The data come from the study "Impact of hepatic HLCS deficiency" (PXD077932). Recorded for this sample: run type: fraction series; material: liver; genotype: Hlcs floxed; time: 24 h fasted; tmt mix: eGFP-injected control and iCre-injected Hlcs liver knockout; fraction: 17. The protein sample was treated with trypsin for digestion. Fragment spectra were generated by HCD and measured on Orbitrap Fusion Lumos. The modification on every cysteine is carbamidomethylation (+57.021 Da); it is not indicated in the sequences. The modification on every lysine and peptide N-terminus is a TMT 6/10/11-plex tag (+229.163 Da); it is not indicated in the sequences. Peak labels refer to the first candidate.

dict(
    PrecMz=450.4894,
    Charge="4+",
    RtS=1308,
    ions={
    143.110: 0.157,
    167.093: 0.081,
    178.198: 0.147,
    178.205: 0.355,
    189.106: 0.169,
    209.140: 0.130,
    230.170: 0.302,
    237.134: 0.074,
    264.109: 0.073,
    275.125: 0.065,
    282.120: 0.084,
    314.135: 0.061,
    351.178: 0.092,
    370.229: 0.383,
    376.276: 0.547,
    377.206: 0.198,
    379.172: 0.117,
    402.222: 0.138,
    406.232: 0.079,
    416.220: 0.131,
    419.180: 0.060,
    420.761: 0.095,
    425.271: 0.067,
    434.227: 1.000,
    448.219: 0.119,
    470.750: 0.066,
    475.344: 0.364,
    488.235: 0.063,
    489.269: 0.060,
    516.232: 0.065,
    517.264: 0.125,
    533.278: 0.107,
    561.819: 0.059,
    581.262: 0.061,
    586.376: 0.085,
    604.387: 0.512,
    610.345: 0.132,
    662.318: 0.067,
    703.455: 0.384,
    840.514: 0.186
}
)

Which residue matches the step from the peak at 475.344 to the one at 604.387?
With a residue mass of 129.043, glutamate (E) matches the gap of 129.043.

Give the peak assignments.
376.276 -> y1 +K, 475.344 -> y2 +V, 604.387 -> y3 +E, 703.455 -> y4 +V, 840.514 -> y5 +H, 420.761 -> y5^2, 377.206 -> b1 +M[Oxidation], 434.227 -> b2 +G, 581.262 -> b3 +M[Oxidation], 586.376 -> y3-H2O, 370.229 -> b2-CH4SO, 416.220 -> b2-H2O, 517.264 -> b3-CH4SO, 406.232 -> a2, 209.140 -> internal HV-CO, 237.134 -> internal HV, 264.109 -> internal SGH-H2O, 275.125 -> internal HH, 282.120 -> internal SGH, 379.172 -> internal PSGH, 419.180 -> internal SGHH, 516.232 -> internal PSGHH, 230.170 -> cleaved tag

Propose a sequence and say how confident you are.
M[Oxidation]GM[Oxidation]PSGHHVEVK
Probability correct: 0.99

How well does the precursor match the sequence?
The calculated value is m/z 450.4891, and the resulting error is +0.7 ppm.